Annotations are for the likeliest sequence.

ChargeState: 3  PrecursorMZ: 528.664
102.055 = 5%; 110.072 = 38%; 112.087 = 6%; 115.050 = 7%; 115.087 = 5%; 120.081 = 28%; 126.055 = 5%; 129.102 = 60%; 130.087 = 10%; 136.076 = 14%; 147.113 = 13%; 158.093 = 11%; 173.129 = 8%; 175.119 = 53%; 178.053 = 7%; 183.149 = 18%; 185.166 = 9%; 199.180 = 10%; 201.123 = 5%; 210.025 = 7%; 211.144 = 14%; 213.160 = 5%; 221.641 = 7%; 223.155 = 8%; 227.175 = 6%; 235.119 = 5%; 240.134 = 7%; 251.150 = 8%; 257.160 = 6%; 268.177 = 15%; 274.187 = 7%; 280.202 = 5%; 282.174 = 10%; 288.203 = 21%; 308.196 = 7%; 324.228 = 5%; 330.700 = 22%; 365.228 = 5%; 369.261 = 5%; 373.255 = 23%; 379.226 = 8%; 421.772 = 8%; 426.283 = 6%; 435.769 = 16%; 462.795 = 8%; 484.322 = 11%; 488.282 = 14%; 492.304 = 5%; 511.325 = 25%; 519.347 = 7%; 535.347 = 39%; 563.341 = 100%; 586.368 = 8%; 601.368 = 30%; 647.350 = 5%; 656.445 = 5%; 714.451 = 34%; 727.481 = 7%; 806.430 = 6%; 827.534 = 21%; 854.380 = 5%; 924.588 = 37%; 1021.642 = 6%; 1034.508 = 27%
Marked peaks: y1 +R = 175.119 | y2 +V = 274.187 | y3 +V = 373.255 | y4 +D = 488.282 | y5 +L = 601.368 | y6 +L = 714.451 | y7 +L = 827.534 | y8 +P = 924.588 | y8++ = 462.795 | y9 +P = 1021.642 | y9++ = 511.325 | b2 +VL = 213.160 | b3 +R = 369.261 | b4 +G = 426.283 | b5 +H = 563.341 | b5++ = 282.174 | b6++ +P = 330.700 | b7++ +P = 379.226 | b8++ +L = 435.769 | y1-NH3 = 158.093 | y2-NH3 = 257.160 | a2 = 185.166 | a5 = 535.347 | int PL-CO = 183.149 | int LL-CO = 199.180 | int PL = 211.144 | int LL = 227.175 | int HP = 235.119 | int PPL = 308.196 | int PLL = 324.228 | immonium H = 110.072 | immonium R-NH3 = 112.087
Match: VLRGHPPLLLDVVR (confident)
Mods: none | Formula: C73H126N22O17 | Calculated mass: 1582.9671 Da | Bonds covered: 12 of 13 | From protein: Peroxisomal membrane protein 11B (PEX11B, O96011) | Taxon: Homo sapiens

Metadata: The sample analysed here came from Homo sapiens. Experimental condition: material: colon tissue; method: LC-MS/MS, Q Exactive HF. Enzyme: trypsin. Fragmentation mode: HCD.